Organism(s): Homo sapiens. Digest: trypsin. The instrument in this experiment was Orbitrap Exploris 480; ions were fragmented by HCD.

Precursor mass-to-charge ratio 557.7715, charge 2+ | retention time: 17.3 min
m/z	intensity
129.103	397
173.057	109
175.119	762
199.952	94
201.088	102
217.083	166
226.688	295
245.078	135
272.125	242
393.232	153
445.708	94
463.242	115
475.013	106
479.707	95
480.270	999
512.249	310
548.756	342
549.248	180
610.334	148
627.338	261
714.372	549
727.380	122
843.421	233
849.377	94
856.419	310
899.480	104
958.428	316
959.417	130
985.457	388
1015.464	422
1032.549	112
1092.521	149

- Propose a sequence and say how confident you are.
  {"VGDESFPAHR": "probable"}

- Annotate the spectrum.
    129.103 a2
  173.057 int GD
  175.119 y1
  217.083 int ES
  245.078 int DE
  272.125 b3
  463.242 y4-17
  480.270 y4
  627.338 y5
  714.372 y6
  843.421 y7
  1015.464 y9

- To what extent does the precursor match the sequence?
  By calculation the m/z is 557.7674, which means an error of +7.3 ppm.

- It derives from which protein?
  POZ-, AT hook-, and zinc finger-containing protein 1 (PATZ1, Q9HBE1), residues 47 to 56.

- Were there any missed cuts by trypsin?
  Count: 0.

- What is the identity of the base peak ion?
  mz=480.270; ion=y4; description=the last 4 residues (PAHR), charge 1+